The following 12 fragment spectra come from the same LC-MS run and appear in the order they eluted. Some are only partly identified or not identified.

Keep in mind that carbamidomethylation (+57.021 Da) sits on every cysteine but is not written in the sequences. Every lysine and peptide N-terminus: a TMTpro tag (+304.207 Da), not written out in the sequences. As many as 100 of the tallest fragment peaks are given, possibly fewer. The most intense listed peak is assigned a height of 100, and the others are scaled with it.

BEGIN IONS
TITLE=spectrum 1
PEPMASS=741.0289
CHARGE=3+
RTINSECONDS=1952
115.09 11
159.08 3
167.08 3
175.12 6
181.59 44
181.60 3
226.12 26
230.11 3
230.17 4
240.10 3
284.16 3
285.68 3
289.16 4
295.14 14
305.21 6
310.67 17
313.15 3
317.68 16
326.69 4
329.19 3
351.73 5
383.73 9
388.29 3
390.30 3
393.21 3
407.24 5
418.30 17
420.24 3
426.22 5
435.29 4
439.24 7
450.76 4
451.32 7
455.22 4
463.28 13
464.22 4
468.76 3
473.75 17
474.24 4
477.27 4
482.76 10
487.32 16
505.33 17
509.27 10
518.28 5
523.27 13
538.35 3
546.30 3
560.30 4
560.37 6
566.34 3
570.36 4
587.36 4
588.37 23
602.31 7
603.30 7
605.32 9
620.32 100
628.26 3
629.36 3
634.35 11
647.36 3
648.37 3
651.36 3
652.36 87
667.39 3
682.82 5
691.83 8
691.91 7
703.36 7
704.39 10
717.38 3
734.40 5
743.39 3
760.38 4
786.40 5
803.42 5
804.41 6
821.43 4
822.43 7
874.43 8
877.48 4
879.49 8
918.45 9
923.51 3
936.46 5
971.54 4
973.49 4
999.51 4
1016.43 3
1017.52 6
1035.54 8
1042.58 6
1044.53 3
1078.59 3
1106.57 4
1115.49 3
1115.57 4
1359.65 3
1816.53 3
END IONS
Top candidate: LSM[Oxidation]PQSAAVNTT[Phospho]PPHNR
Confidence: almost certain
Mass error: -1.5 ppm
Backbone bonds with an ion: 12 of 16
Stretches of unproven order: P4-Q5, S6-A7, N10-T12
What each peak is: 159.08 internal SA | 175.12 y1 | 226.12 internal PQ | 230.11 internal SAA | 289.16 y2 | 295.14 internal PQS-H2O | 305.21 intact tag | 310.67 y5^2+ | 313.15 internal PQS | 390.30 a1 | 418.30 b1 | 426.22 y3 | 455.22 internal PQSAA | 487.32 b2-H2O | 505.33 b2 | 523.27 y4 | 588.37 b3-CH4SO | 603.30 y5-NH3 | 620.32 y5 | 634.35 b3-H2O | 652.36 b3 | 703.36 y6-H3PO4 | 804.41 y7-H3PO4 | 877.48 b5 | 918.45 y8-H3PO4 | 971.54 b7-CH4SO | 1016.43 y8 | 1035.54 b7 | 1042.58 b8-CH4SO | 1115.49 y9

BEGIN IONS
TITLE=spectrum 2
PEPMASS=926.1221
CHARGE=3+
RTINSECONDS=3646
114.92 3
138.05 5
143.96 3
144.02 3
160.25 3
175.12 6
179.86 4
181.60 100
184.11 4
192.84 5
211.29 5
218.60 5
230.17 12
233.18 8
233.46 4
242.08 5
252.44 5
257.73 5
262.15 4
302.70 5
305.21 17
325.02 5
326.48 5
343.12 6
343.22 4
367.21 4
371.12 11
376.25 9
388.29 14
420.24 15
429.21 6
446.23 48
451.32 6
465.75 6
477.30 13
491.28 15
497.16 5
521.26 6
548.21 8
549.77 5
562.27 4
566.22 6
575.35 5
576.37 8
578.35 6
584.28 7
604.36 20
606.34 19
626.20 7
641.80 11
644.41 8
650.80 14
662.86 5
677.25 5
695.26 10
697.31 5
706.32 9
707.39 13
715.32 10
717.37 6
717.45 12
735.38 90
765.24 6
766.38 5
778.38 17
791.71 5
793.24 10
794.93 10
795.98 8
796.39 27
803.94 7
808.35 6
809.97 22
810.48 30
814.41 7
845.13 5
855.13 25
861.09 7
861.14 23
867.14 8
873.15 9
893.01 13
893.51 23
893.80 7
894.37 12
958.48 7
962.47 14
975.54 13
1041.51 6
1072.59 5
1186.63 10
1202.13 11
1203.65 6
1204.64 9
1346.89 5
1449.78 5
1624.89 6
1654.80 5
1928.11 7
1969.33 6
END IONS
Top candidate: DALLGSNPNKPS[Phospho]PPSS[Phospho]PSSR
Confidence: highly likely
Lower-ranked matches: DALLGSNPNKPS[Phospho]PPS[Phospho]SPSSR (less likely)
Localization is not certain.
Mass error: -1.7 ppm
Backbone bonds with an ion: 12 of 19
Stretches of unproven order: G5-N7, P11-S12, P13-S16, P17-S18
What each peak is (top candidate): 175.12 y1 | 262.15 y2 | 305.21 intact tag | 420.24 b1 | 429.21 y4-NH3 | 446.23 y4 | 491.28 b2 | 576.37 a3 | 604.36 b3 | 644.41 internal PNK | 717.45 b4 | 796.39 y8-H3PO4 | 809.97 b10^2+ | 810.48 b10^2+ isotope | 893.01 b12-H3PO4^2+ | 893.51 b12-H3PO4^2+ isotope | 894.37 y8 | 975.54 b7 | 1072.59 b8 | 1186.63 b9

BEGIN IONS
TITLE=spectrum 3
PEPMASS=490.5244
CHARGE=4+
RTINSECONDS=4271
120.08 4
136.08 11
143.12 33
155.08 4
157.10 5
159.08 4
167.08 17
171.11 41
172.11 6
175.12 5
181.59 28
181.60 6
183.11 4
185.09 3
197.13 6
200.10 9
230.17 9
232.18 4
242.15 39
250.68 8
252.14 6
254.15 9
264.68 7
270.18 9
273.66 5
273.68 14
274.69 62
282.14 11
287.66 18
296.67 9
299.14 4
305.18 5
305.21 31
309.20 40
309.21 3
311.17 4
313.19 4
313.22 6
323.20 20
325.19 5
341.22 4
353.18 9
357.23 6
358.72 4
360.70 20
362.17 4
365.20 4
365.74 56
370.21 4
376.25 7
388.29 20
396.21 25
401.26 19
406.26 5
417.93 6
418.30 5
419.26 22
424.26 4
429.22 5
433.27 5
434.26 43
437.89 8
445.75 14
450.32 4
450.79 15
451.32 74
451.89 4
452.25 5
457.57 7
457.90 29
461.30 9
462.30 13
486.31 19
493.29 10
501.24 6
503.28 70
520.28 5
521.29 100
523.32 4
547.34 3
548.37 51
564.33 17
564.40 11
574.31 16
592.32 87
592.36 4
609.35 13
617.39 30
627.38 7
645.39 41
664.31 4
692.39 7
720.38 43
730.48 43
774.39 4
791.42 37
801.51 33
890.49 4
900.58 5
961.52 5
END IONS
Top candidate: ESAQAVAVALS[Phospho]PK
Confidence: almost certain
Mass error: -2.5 ppm
Backbone bonds with an ion: 9 of 12
Stretches of unproven order: V8-S11
What each peak is: 143.12 internal AV-CO | 159.08 internal SA | 171.11 internal AV | 172.11 internal AQ-CO | 200.10 internal AQ | 242.15 internal AVA | 270.18 internal VAV | 274.69 y2^2+ | 305.21 intact tag | 309.20 y3-H3PO4^2+ | 341.22 internal AVAV | 365.74 y4-H3PO4^2+ | 370.21 internal AQAV | 401.26 y5-H3PO4^2+ | 406.26 a1 | 434.26 b1 | 450.79 y6-H3PO4^2+ | 451.32 y1 | 486.31 y7-H3PO4^2+ | 493.29 a2 | 503.28 b2-H2O | 521.29 b2 | 548.37 y2 | 564.33 a3 | 574.31 b3-H2O | 592.32 b3 | 617.39 y3-H3PO4 | 692.39 a4 | 720.38 b4 | 730.48 y4-H3PO4 | 774.39 b5-NH3 | 791.42 b5 | 801.51 y5-H3PO4 | 890.49 b6 | 900.58 y6-H3PO4 | 961.52 b7

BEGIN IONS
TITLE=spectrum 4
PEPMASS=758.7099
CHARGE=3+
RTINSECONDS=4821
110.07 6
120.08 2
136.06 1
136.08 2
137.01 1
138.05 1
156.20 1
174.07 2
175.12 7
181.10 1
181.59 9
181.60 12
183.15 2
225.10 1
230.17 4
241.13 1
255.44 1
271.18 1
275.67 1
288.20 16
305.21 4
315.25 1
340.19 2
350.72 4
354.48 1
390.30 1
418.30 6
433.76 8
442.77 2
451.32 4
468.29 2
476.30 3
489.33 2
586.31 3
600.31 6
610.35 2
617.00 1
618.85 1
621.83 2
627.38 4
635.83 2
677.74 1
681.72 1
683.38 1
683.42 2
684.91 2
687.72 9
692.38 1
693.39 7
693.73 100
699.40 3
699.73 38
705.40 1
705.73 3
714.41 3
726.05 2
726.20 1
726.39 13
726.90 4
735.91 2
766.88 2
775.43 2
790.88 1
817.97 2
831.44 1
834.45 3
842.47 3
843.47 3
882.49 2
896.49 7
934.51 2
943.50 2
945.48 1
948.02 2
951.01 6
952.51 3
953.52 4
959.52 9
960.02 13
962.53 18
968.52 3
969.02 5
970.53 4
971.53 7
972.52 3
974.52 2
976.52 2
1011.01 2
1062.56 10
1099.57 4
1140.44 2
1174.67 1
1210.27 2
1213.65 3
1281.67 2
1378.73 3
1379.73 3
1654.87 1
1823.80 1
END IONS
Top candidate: LGS[Phospho]RPS[Phospho]IQEQSPLELR
Confidence: highly likely
Mass error: -2.8 ppm
Backbone bonds with an ion: 7 of 15
Stretches of unproven order: G2-I7, Q8-E9, P12-E14
What each peak is: 175.12 y1 | 271.18 y2-NH3 | 288.20 y2 | 305.21 intact tag | 350.72 b4-H3PO4^2+ | 390.30 a1 | 418.30 b1 | 610.35 y5-NH3 | 627.38 y5 | 714.41 y6 | 726.05 parent-H3PO4^3+ | 842.47 y7 | 1099.57 y9 | 1281.67 y11-H3PO4 | 1378.73 y12-H3PO4 | 1379.73 y12-H3PO4 isotope

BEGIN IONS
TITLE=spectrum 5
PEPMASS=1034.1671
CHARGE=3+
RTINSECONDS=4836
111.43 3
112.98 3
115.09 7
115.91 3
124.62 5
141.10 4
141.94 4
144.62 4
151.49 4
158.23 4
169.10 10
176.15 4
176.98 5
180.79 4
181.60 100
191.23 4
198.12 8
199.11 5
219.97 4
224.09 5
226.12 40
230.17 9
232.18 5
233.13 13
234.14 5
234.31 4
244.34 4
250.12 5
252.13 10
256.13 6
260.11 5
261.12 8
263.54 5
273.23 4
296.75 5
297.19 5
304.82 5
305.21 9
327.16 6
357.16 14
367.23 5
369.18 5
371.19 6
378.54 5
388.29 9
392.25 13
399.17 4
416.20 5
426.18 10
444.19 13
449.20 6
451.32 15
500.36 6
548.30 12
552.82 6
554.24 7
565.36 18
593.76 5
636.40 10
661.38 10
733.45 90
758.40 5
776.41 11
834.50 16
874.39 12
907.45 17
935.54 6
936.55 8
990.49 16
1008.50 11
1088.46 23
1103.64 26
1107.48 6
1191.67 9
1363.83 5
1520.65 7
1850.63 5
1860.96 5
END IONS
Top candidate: SSS[Phospho]LDMTPYSTPQMSPATTPANK
Confidence: more likely than not
Lower-ranked matches: SS[Phospho]SLDMTPYSTPQMSPATTPANK (less likely)
Localization is not certain.
What each peak is (top candidate): 256.13 internal SPA | 305.21 intact tag | 327.16 internal TPQ | 357.16 internal PQM | 367.23 y4^2+ | 371.19 internal PATT | 392.25 b1 | 444.19 internal PQMS | 449.20 internal TPYS | 451.32 y1 | 548.30 b3-H3PO4 | 565.36 y2 | 636.40 y3 | 661.38 b4-H3PO4 | 733.45 y4 | 776.41 b5-H3PO4 | 834.50 y5 | 874.39 b5 | 907.45 b6-H3PO4 | 935.54 y6 | 1008.50 b7-H3PO4 | 1088.46 b7-H2O | 1103.64 y8

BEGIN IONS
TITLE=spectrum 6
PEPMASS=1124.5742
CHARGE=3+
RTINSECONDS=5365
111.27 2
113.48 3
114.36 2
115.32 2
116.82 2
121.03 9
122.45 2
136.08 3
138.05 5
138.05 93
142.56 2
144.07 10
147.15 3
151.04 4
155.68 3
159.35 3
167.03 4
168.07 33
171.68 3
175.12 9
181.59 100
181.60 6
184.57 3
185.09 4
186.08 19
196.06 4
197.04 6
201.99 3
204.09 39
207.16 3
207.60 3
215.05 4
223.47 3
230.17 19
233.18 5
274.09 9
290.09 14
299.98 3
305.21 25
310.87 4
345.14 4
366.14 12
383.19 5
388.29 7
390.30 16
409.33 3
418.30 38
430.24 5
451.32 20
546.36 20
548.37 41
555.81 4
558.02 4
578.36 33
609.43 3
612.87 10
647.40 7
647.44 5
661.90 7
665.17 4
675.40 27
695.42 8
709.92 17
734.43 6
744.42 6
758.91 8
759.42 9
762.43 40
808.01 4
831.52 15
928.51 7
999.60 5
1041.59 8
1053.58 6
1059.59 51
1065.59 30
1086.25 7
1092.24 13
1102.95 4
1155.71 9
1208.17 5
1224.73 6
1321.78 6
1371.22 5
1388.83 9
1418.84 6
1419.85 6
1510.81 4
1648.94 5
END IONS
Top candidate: LQESPS[Phospho]LSALSETQPPS[Phospho]PARPSVPK
Confidence: about even
Lower-ranked matches: LQESPSLSALS[Phospho]ETQPPS[Phospho]PARPSVPK (less likely); LQESPSLS[Phospho]ALSETQPPS[Phospho]PARPSVPK (less likely); LQESPSLSALSET[Phospho]QPPS[Phospho]PARPSVPK (less likely)
Localization is not certain.
What each peak is (top candidate): 305.21 intact tag | 345.14 internal QES | 390.30 a1 | 418.30 b1 | 451.32 y1 | 546.36 b2 | 548.37 y2 | 578.36 y8^2+ | 612.87 y9-H3PO4^2+ | 647.40 a3 | 647.44 y3 | 675.40 b3 | 709.92 y11-H3PO4^2+ | 734.43 a4 | 744.42 b4-H2O | 758.91 y11^2+ | 759.42 y11^2+ isotope | 762.43 b4 | 831.52 y5 | 928.51 b6-H3PO4 | 1041.59 b7-H3PO4 | 1155.71 y8 | 1224.73 y9-H3PO4 | 1321.78 y10-H3PO4 | 1418.84 y11-H3PO4 | 1419.85 y11-H3PO4 isotope

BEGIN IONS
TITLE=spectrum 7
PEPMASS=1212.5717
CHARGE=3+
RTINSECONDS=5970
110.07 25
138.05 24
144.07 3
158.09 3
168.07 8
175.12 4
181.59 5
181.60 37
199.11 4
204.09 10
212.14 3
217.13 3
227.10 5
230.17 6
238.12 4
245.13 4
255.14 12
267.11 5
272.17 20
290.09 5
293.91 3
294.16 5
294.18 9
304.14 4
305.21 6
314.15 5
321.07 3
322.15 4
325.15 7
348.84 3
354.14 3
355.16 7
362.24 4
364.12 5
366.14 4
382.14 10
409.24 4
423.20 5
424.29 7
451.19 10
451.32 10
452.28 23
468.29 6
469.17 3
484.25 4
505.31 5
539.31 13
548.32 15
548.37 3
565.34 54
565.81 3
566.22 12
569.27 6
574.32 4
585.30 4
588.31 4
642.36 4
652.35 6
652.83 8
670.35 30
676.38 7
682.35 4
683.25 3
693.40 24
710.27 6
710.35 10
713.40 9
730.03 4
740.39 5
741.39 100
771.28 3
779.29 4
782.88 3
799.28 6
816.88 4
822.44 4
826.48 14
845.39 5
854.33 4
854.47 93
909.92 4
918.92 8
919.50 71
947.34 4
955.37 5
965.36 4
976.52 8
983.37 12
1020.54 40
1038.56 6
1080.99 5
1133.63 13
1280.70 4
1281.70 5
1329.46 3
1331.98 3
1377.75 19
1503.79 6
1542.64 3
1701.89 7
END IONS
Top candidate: FSMAIPSHEDSGSGEPTGS[Phospho]PFLTPEQPPVPR
Confidence: about even
Lower-ranked matches: FSMAIPSHEDS[Phospho]GSGEPTGSPFLTPEQPPVPR (less likely); FSMAIPSHEDSGS[Phospho]GEPTGSPFLTPEQPPVPR (less likely)
Localization is not certain.
What each peak is (top candidate): 110.07 Imm-H | 158.09 y1-NH3 | 175.12 y1 | 199.11 internal PT | 217.13 internal PF-CO | 227.10 internal EP | 245.13 internal PF | 255.14 y2-NH3 | 267.11 internal HE | 272.17 y2 | 294.18 internal PPV | 304.14 internal PSH-H2O | 305.21 intact tag | 322.15 internal PSH | 354.14 internal SHE | 355.16 internal PEQ | 364.12 internal HED-H2O | 382.14 internal HED | 424.29 a1 | 451.19 internal PSHE | 452.28 b1 | 468.29 y4 | 469.17 internal SHED | 539.31 b2 | 548.32 y5-NH3 | 565.34 y5 | 566.22 internal PSHED | 588.31 b8^2+ | 642.36 a3 | 652.35 b3-H2O | 652.83 b9^2+ | 670.35 b3 | 676.38 y6-NH3 | 693.40 y6 | 710.35 b10^2+ | 713.40 a4 | 741.39 b4 | 816.88 b13-H2O^2+ | 822.44 y7 | 826.48 a5 | 845.39 b14-H2O^2+ | 854.47 b5 | 909.92 b15-H2O^2+ | 918.92 b15^2+ | 919.50 y8 | 1020.54 y9 | 1038.56 b7 | 1080.99 b19-H3PO4^2+ | 1133.63 y10 | 1280.70 y11 | 1281.70 y11 isotope | 1377.75 y12 | 1503.79 y14-H3PO4 | 1701.89 y16-H3PO4

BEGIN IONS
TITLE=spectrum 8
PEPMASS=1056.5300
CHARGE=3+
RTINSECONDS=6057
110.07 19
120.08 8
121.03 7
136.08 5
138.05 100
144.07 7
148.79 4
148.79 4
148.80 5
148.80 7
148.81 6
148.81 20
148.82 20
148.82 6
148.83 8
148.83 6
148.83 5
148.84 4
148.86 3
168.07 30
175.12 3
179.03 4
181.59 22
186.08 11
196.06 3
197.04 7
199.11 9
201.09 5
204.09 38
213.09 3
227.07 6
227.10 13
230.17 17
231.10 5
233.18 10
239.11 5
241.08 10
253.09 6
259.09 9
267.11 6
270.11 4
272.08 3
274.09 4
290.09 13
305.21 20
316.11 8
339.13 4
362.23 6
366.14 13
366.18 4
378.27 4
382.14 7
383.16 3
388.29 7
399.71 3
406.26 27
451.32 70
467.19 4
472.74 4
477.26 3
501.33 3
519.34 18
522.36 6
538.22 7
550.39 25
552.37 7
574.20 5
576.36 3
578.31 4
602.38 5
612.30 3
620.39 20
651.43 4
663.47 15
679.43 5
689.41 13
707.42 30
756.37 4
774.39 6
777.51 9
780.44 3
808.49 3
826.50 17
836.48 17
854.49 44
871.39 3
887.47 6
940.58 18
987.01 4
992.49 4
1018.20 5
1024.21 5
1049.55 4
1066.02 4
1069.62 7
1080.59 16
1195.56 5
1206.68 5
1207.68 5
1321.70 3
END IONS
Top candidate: TLTSFPESS[Phospho]AEQALDHEYNLVK
Confidence: about even
Lower-ranked matches: TLTSFPES[Phospho]SAEQALDHEYNLVK (about even)
Localization is not certain.
What each peak is (top candidate): 110.07 Imm-H | 120.08 Imm-F | 136.08 Imm-Y | 305.21 intact tag | 366.18 internal LDH | 378.27 a1 | 382.14 internal DHE | 406.26 b1 | 451.32 y1 | 501.33 b2-H2O | 519.34 b2 | 550.39 y2 | 602.38 b3-H2O | 620.39 b3 | 663.47 y3 | 679.43 a4 | 689.41 b4-H2O | 707.42 b4 | 777.51 y4 | 826.50 a5 | 836.48 b5-H2O | 854.49 b5 | 940.58 y5 | 1069.62 y6 | 1080.59 b7 | 1206.68 y7 | 1207.68 y7 isotope | 1321.70 y8

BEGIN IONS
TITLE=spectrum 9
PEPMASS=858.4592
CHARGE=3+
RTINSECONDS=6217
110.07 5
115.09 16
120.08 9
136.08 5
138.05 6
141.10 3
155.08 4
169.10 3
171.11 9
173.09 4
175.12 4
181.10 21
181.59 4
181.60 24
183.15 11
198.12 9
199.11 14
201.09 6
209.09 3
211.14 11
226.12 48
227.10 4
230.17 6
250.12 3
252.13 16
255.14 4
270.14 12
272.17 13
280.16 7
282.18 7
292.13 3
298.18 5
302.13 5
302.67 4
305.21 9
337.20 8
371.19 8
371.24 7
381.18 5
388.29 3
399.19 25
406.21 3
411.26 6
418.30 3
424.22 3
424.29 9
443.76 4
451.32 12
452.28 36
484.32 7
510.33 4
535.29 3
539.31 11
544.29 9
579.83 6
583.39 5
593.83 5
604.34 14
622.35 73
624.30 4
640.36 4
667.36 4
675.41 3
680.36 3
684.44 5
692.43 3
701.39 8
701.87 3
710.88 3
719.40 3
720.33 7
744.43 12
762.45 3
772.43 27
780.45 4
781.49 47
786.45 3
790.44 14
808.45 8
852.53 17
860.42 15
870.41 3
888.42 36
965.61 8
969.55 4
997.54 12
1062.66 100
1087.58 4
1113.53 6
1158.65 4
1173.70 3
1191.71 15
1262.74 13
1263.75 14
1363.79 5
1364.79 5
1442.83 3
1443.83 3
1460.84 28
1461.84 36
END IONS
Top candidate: FST[Phospho]PAPQPTAEPLAPTVLVPR
Confidence: almost certain
Mass error: -2.7 ppm
Backbone bonds with an ion: 18 of 20
Stretches of unproven order: P4-A5, P6-Q7
What each peak is: 120.08 Imm-F | 141.10 internal PA-CO | 155.08 internal TA-H2O | 169.10 internal PA | 171.11 internal PT-CO | 173.09 internal TA | 175.12 y1 | 181.10 internal PT-H2O | 183.15 internal PL-CO | 198.12 internal PQ-CO | 199.11 internal PT | 201.09 internal AE | 209.09 internal EP-H2O | 211.14 internal PL | 226.12 internal PQ | 227.10 internal EP | 252.13 internal PTA-H2O | 255.14 y2-NH3 | 270.14 internal PTA | 272.17 y2 | 280.16 internal PTV-H2O | 282.18 internal PLA | 298.18 internal PTV | 302.13 internal TAE | 305.21 intact tag | 371.24 y3 | 399.19 internal PTAE | 411.26 internal PTVL | 424.22 internal PQPT | 424.29 a1 | 452.28 b1 | 484.32 y4 | 510.33 internal PTVLV | 539.31 b2 | 583.39 y5 | 622.35 b3-H3PO4 | 624.30 internal PQPTAE | 684.44 y6 | 719.40 b4-H3PO4 | 720.33 b3 | 781.49 y7 | 790.44 b5-H3PO4 | 852.53 y8 | 860.42 a5 | 870.41 b5-H2O | 888.42 b5 | 965.61 y9 | 1062.66 y10 | 1113.53 b7 | 1173.70 y11-H2O | 1191.71 y11 | 1262.74 y12 | 1263.75 y12 isotope | 1363.79 y13 | 1364.79 y13 isotope | 1442.83 y14-H2O | 1443.83 y14-H2O isotope | 1460.84 y14 | 1461.84 y14 isotope

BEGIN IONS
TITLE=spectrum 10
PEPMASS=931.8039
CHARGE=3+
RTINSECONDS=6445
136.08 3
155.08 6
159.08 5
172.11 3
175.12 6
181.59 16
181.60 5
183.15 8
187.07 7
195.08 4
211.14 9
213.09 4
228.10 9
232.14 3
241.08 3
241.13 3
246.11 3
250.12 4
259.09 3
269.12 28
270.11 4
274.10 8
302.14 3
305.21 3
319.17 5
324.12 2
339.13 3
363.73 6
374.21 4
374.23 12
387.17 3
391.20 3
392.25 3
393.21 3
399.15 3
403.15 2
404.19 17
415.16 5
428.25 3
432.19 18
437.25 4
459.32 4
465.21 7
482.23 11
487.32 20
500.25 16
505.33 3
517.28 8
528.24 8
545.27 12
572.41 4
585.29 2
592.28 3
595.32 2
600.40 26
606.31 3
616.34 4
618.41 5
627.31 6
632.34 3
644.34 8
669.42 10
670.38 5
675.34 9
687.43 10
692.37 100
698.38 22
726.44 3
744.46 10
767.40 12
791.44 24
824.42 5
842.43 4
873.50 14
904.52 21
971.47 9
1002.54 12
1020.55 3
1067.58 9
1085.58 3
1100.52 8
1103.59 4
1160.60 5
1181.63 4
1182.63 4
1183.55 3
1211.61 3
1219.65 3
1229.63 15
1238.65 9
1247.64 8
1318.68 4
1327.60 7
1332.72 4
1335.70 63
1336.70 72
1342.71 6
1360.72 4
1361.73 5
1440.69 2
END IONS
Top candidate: S[Phospho]LLSGEETGSLPGNYLVPIYSGR
Confidence: almost certain
Mass error: -2.1 ppm
Backbone bonds with an ion: 17 of 22
Stretches of unproven order: S1-L2, S4-G5, T8-L11
What each peak is: 136.08 Imm-Y | 155.08 internal PG | 159.08 internal TG | 175.12 y1 | 183.15 internal LP-CO | 187.07 internal GE | 211.14 internal LP | 228.10 internal TGS-H2O | 232.14 y2 | 241.08 internal EE-H2O | 246.11 internal TGS | 259.09 internal EE | 269.12 internal PGN | 274.10 internal SGE | 302.14 y3-NH3 | 305.21 intact tag | 319.17 y3 | 374.21 internal PIY | 391.20 internal NYL | 403.15 internal SGEE | 432.19 internal PGNY | 465.21 y4-NH3 | 482.23 y4 | 487.32 b2-H3PO4 | 545.27 internal PGNYL | 585.29 b2 | 595.32 y5 | 600.40 b3-H3PO4 | 644.34 internal PGNYLV | 670.38 a3 | 675.34 y6-NH3 | 687.43 b4-H3PO4 | 692.37 y6 | 698.38 b3 | 744.46 b5-H3PO4 | 767.40 b4-H2O | 791.44 y7 | 824.42 b5-H2O | 842.43 b5 | 873.50 b6-H3PO4 | 904.52 y8 | 971.47 b6 | 1002.54 b7-H3PO4 | 1067.58 y9 | 1100.52 b7 | 1103.59 b8-H3PO4 | 1160.60 b9-H3PO4 | 1181.63 y10 | 1182.63 y10 isotope | 1183.55 b8-H2O | 1238.65 y11 | 1247.64 b10-H3PO4 | 1318.68 y12-NH3 | 1327.60 b10-H2O | 1335.70 y12 | 1336.70 y12 isotope | 1360.72 b11-H3PO4 | 1361.73 b11-H3PO4 isotope | 1440.69 b11-H2O

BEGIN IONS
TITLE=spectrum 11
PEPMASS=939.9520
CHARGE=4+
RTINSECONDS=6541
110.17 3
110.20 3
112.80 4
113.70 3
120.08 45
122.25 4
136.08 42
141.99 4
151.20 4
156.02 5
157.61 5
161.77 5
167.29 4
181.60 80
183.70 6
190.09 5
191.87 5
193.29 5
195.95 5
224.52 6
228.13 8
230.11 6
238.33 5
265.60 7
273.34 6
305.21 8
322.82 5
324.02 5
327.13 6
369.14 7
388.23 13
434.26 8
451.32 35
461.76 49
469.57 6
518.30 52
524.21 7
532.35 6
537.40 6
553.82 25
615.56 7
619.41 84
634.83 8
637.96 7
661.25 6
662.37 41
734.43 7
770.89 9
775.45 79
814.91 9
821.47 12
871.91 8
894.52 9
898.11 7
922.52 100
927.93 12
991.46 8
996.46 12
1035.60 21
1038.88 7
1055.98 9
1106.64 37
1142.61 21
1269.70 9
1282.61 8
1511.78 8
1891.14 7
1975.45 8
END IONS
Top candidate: ELDLFLAYYVQEQDSGQSGS[Phospho]PSHSDPAK
Confidence: highly likely
Mass error: -1.7 ppm
Backbone bonds with an ion: 12 of 27
Stretches of unproven order: L2-D3, Y9-S20, P21-H23, P26-A27
What each peak is: 120.08 Imm-F | 136.08 Imm-Y | 228.13 internal VQ | 305.21 intact tag | 327.13 internal YY | 434.26 b1 | 451.32 y1 | 524.21 internal PSHSD | 619.41 y3 | 634.83 y10-H3PO4^2+ | 662.37 b3 | 734.43 y4 | 770.89 y13-H3PO4^2+ | 775.45 b4 | 821.47 y5 | 871.91 y15-H3PO4^2+ | 894.52 a5 | 922.52 b5 | 1035.60 b6 | 1106.64 b7 | 1142.61 y8 | 1269.70 b8

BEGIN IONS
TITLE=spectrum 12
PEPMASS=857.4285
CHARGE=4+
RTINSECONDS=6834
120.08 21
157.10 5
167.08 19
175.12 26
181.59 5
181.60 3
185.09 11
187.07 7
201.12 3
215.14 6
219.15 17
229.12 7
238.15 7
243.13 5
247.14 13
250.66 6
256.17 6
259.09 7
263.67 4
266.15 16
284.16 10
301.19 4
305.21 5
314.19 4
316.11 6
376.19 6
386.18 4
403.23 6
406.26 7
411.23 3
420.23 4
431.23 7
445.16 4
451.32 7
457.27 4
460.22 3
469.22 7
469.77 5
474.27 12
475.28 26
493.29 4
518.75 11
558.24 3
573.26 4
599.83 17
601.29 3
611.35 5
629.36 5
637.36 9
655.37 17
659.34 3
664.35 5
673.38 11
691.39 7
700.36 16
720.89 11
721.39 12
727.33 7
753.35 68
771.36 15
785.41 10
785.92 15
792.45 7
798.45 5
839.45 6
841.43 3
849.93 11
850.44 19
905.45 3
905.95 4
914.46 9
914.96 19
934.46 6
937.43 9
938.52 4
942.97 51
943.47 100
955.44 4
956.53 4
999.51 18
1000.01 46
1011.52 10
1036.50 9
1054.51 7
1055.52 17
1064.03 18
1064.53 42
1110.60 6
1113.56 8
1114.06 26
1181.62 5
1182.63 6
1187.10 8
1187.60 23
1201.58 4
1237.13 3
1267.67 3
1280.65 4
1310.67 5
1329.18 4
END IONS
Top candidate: TS[Phospho]PTPSVFVELGEEELEAVTARPEAVER
Confidence: almost certain
Mass error: -2.3 ppm
Backbone bonds with an ion: 19 of 27
Stretches of unproven order: P3-T4, P5-S6, A18-R22, P23-E24, V26-E27
What each peak is: 120.08 Imm-F | 157.10 internal PS-CO | 167.08 internal PS-H2O | 175.12 y1 | 185.09 internal PS | 187.07 internal GE | 201.12 internal VT | 215.14 internal EL-CO | 219.15 internal VF-CO | 229.12 internal VE | 243.13 internal EL | 247.14 internal VF | 259.09 internal EE | 266.15 internal PSV-H2O | 284.16 internal PSV | 305.21 intact tag | 316.11 internal GEE | 376.19 internal FVE | 403.23 y3 | 406.26 b1 | 431.23 internal PSVF | 445.16 internal GEEE | 474.27 y4 | 475.28 b2-H3PO4 | 573.26 b2 | 599.83 y11^2+ | 659.34 internal PSVFVE | 664.35 y12^2+ | 673.38 b4-H3PO4 | 700.36 y6 | 720.89 y13^2+ | 721.39 y13^2+ isotope | 753.35 b4-H2O | 771.36 b4 | 785.41 y14^2+ | 785.92 y14^2+ isotope | 849.93 y15^2+ | 850.44 y15^2+ isotope | 905.45 y16-H2O^2+ | 905.95 y16-H2O^2+ isotope | 914.46 y16^2+ | 914.96 y16^2+ isotope | 937.43 b6-H2O | 942.97 y17^2+ | 943.47 y17^2+ isotope | 955.44 b6 | 956.53 b7-H3PO4 | 999.51 y18^2+ | 1011.52 y9-NH3 | 1036.50 b7-H2O | 1054.51 b7 | 1055.52 y19-NH3^2+ | 1064.03 y19^2+ | 1064.53 y19^2+ isotope | 1110.60 y10-NH3 | 1113.56 y20^2+ | 1181.62 y11-NH3 | 1182.63 y11-NH3 isotope | 1187.10 y21^2+ | 1201.58 b8 | 1310.67 y12-NH3

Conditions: The sample comes from Mus musculus. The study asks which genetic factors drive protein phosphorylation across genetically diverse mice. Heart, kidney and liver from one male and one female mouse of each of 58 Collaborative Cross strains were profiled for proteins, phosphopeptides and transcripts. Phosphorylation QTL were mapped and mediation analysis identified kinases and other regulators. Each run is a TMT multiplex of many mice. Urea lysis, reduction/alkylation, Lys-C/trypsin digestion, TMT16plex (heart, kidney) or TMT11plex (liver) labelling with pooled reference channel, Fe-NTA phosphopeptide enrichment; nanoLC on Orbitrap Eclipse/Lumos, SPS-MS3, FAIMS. Sample details: strain: Collaborative Cross strains (mixed in multiplex); material: heart; treatment: fasted 6 hours; extract: Fe-NTA phosphopeptide enrichment; multiplexed samples: male and female mice of 58 Collaborative Cross strains plus pooled reference. Enzymatic digestion was performed using trypsin. Fragmentation technique: HCD.